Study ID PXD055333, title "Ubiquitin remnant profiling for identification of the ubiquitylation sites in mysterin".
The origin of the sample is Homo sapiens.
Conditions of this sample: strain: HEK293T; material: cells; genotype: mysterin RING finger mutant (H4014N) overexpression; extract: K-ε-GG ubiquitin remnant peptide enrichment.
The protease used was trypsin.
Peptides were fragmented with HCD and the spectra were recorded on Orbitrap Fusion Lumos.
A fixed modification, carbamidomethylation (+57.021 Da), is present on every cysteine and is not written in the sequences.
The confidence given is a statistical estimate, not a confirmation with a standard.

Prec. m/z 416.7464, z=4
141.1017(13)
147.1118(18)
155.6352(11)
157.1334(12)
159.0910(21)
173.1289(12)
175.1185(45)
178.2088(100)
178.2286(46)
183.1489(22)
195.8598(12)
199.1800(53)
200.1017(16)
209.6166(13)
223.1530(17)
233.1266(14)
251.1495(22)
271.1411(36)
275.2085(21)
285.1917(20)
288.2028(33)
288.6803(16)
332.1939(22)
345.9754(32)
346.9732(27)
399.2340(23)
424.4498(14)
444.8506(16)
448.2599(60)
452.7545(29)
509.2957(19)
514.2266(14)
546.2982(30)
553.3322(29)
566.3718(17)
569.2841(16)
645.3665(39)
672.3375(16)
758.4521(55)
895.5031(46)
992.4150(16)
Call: AGAIFVPIHLVK(+114.04)ER
Estimated probability: 99%
Modifications: a diglycine remnant of ubiquitin on K12
Elemental formula: C77H126N22O19
Error: -0.3 ppm
Matched intensity: 31%
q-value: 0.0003
Protein: Uncharacterized protein C15orf39 (C15orf39, Q6ZRI6)
Residues: 839-852
Species: Homo sapiens
Stretches of unproven order: A1-A3, I4-V6, P7-I8, K12-E13
Fragment ions: {"175.1185": "y1", "200.1017": "b3", "332.1939": "internal AIF", "448.2599": "y6++", "546.2982": "y3", "553.3322": "y8++", "645.3665": "y4", "758.4521": "y5", "895.5031": "y6"}